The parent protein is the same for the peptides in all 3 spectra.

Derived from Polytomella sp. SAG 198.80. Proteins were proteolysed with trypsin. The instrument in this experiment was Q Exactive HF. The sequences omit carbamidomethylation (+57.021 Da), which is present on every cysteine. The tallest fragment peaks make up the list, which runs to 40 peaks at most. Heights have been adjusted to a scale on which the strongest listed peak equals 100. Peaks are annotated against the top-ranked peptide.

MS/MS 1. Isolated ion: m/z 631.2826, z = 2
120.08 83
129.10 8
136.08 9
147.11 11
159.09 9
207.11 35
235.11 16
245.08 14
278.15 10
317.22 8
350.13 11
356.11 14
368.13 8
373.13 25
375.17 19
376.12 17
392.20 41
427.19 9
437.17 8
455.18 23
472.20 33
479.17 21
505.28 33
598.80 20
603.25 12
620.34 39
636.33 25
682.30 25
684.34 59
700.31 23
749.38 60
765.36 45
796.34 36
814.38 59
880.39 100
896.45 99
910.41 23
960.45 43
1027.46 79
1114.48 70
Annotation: 120.08: imm. F; 129.10: y1-H2O+; 147.11: y1+; 207.11: a2+; 235.11: b2+; 245.08: int. DE; 278.15: y2+; 350.13: int. SFD; 375.17: y3-NH3+; 376.12: int. DEM; 392.20: y3+; 505.28: y4+; 636.33: y5+; 765.36: y6+; 880.39: y7+; 1027.46: y8+; 1114.48: y9+
Leading candidate: FSFDEMLNMK (prob. 99%)

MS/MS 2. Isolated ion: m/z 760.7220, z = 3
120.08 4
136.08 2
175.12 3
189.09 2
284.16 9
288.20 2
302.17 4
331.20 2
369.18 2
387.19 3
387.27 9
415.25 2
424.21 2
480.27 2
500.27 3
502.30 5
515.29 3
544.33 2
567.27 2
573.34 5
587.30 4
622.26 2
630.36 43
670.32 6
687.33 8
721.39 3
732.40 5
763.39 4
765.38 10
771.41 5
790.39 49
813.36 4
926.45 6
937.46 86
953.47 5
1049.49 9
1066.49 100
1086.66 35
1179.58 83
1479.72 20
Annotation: 120.08: imm. F; 175.12: y1+; 189.09: b2+; 284.16: b3-H2O+; 288.20: y2+; 302.17: b3+; 387.19: y7-NH3++; 387.27: y3+; 415.25: b4+; 502.30: y4+; 573.34: y5+; 587.30: b6+; 630.36: y6+; 790.39: y7+; 937.46: y8+; 1066.49: y9+; 1179.58: y10+; 1479.72: y13+
Leading candidate: STILGDTISNVLEFCGADVLR (prob. 99%)

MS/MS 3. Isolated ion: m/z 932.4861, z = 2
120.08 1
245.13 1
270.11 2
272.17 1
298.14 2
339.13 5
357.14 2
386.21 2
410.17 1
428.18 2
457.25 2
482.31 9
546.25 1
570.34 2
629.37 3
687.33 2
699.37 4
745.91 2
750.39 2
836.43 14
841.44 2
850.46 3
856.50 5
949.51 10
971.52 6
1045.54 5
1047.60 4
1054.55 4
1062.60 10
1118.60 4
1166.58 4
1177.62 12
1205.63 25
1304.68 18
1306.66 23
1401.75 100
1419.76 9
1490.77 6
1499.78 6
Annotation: 120.08: imm. F; 245.13: b2+; 298.14: int. PEA; 386.21: y3+; 457.25: y4+; 570.34: y5+; 687.33: b6+; 699.37: y6+; 745.91: y13++; 836.43: y7+; 949.51: y8+; 1062.60: y9+; 1177.62: y10+; 1306.66: y11+; 1401.75: y12-H2O+; 1419.76: y12+; 1490.77: y13+
Leading candidate: FPEALEDLLHELAPNR (prob. 99%)

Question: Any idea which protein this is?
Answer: arginine--tRNA ligase (PPAR00522_LOCUS6574, A0A6U0UU46, Polytomella parva).

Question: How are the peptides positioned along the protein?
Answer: STILGDTISNVLEFCGADVLR (152-172), FSFDEMLNMK (461-470), FPEALEDLLHELAPNR (521-536).

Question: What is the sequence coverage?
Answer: The covered part amounts to 47 of 592 residues (8%).